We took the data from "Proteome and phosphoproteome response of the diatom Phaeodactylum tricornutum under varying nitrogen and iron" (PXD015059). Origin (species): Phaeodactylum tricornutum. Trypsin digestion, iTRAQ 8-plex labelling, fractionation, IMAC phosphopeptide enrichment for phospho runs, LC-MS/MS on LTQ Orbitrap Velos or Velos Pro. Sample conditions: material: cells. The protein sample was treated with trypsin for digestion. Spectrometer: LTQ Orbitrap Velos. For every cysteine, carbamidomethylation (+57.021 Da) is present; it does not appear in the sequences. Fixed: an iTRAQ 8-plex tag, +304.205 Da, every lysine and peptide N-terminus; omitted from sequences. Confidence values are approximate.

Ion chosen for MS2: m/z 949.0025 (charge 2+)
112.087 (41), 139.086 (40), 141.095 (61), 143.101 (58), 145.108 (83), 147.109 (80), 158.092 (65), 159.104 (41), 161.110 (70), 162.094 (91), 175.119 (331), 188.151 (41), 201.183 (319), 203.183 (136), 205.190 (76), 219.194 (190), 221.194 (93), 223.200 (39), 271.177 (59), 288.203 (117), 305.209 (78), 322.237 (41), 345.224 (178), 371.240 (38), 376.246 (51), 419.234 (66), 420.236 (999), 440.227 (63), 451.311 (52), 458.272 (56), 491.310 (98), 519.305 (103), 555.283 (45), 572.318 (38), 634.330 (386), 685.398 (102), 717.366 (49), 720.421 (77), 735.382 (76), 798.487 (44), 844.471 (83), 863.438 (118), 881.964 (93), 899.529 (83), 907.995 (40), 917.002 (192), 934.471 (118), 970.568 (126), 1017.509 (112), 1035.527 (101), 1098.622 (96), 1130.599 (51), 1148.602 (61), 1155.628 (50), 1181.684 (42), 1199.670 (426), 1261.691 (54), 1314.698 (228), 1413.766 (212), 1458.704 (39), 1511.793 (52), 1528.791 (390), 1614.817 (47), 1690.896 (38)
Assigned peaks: 112.087 is imm(R-NH3), 158.092 is y1-NH3, 175.119 is y1, 271.177 is y2-NH3, 288.203 is y2, 305.209 is whole tag, 371.240 is y3-CH4SO, 420.236 is b1, 458.272 is y4-CH4SO, 491.310 is a2, 519.305 is b2, 634.330 is b3, 685.398 is y6-CH4SO, 717.366 is b4-H2O, 735.382 is b4, 844.471 is y7-H2O, 863.438 is b5, 899.529 is y8-CH4SO, 917.002 is precursor-CH4SO²⁺, 934.471 is b6, 970.568 is y9-CH4SO, 1017.509 is b7-H2O, 1035.527 is b7, 1098.622 is y10-CH4SO, 1130.599 is b8-H2O, 1148.602 is b8, 1199.670 is y11-CH4SO, 1261.691 is b9, 1314.698 is y12-CH4SO, 1413.766 is y13-CH4SO
Proposed sequence: DVDTQATILNSM[Oxidation]LR - very high, 99%
Modifications: oxidation on M12 | Elemental formula: C72[13C]7H137N22[15N]O28S | Calculated monoisotopic mass: 1895.9929 Da | Precursor error: -1.3 ppm | Intensity explained: 62% | Backbone bonds with an ion: 11 of 13 | Residues whose order the peaks leave open: N10-M12